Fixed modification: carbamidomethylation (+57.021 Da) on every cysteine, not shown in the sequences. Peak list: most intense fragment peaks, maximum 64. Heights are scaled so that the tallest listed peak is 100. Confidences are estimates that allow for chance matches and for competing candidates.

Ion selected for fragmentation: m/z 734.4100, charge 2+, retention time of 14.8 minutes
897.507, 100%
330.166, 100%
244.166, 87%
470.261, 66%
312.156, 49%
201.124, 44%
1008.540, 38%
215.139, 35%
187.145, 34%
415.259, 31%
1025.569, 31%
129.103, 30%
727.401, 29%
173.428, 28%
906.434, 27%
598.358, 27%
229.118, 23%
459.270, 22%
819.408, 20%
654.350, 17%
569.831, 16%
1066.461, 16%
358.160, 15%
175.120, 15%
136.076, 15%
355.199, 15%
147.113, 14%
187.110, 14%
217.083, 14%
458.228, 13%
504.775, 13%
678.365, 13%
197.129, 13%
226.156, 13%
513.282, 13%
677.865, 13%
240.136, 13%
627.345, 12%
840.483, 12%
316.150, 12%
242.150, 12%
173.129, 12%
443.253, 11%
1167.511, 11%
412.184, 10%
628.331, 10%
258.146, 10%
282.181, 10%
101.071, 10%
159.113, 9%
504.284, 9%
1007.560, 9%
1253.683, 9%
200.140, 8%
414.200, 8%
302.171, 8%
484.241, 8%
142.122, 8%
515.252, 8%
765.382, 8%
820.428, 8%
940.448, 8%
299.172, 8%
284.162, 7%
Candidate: ITDIQGIEKPEPK 99%
Mods: none
Elemental formula: C65H110N16O22
Precursor mass error: +5.0 ppm
Matched intensity: 77%
Bonds covered: 11 of 12
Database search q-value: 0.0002
Observed mass: 1466.805 Da
Order taken from the database: P10-E11
Peak identities: y8+ at 897.51, b3+ at 330.17, y2+ at 244.17, y4+ at 470.26, b3-H2O+ at 312.16, int(DI-CO) at 201.12, y9-NH3+ at 1008.54, b2+ at 215.14, a2+ at 187.15, a4+ at 415.26, y9+ at 1025.57, y1-H2O+ at 129.10, y6+ at 727.40, y5+ at 598.36, int(DI) at 229.12, y10++ at 569.83, y3-H2O+ at 355.20, y1+ at 147.11, int(TD) at 217.08, int(TDIQ) at 458.23, y9-NH3++ at 504.78, y12++ 13C at 678.37, b2-H2O+ at 197.13, y2-H2O+ at 226.16, y9++ at 513.28, y12++ at 677.87, int(EK-H2O) at 240.14, y11++ at 627.35, y7+ at 840.48, int(IQ) at 242.15, b4+ at 443.25, b6+ at 628.33, int(EK) at 258.15, immonium Q at 101.07, y9-H2O++ at 504.28, y9-H2O+ at 1007.56, y11+ at 1253.68, int(DIQG) at 414.20, a3+ at 302.17, int(EKPE) at 484.24, int(IQG) at 299.17

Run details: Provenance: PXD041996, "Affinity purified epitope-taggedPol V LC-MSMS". The sample was prepared from Arabidopsis thaliana. Anti-FLAG affinity purification of Pol V from T87 cells, anion exchange, filter-aided urea/IAA processing, trypsin digestion; C18 nanoLC 60 min gradient, Q Exactive data-dependent top 10 HCD. Recorded for this sample: strain: T87 cell line; material: cultured cells; genotype: stably expressing 3xFLAG-10xHis-NRPE1 and GFP; extract: anti-FLAG affinity purified Pol V complex; medium: JPL3 medium. Digestion was done with trypsin. The fragmentation method was HCD, and the measurements were made on Q Exactive.